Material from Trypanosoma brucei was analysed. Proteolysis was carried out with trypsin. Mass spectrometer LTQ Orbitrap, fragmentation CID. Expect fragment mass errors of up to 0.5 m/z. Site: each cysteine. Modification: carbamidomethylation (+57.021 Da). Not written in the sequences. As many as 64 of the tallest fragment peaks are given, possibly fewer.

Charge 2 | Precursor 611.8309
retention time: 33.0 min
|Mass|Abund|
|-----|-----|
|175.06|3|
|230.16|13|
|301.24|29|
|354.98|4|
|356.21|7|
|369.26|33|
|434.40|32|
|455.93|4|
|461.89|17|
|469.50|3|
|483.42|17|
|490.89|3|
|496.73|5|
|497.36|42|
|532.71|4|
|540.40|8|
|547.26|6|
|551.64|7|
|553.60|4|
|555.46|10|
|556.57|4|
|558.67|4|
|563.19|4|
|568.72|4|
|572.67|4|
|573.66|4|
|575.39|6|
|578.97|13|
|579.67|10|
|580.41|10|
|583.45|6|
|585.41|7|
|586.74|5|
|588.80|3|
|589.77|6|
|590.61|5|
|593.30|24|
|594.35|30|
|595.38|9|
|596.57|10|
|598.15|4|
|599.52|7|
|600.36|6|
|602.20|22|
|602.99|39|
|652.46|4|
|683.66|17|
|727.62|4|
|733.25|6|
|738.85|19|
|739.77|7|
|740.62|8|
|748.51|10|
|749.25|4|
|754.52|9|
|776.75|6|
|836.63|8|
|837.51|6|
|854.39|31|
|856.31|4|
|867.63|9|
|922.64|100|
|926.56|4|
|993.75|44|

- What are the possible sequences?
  {"TQAPAASINPPR": "confident"}

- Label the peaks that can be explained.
  175.06 [y1], 369.26 [y3], 483.42 [y4], 596.57 [y5], 683.66 [y6], 754.52 [y7], 922.64 [y9], 461.89 [y9(2+)], 993.75 [y10], 497.36 [y10(2+)], 230.16 [b2], 301.24 [b3], 469.50 [b5], 540.40 [b6], 740.62 [b8], 854.39 [b9], 836.63 [b9-18], 602.99 [precursor-18(2+)]

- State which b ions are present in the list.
  b2, b3, b5, b6, b8 and b9.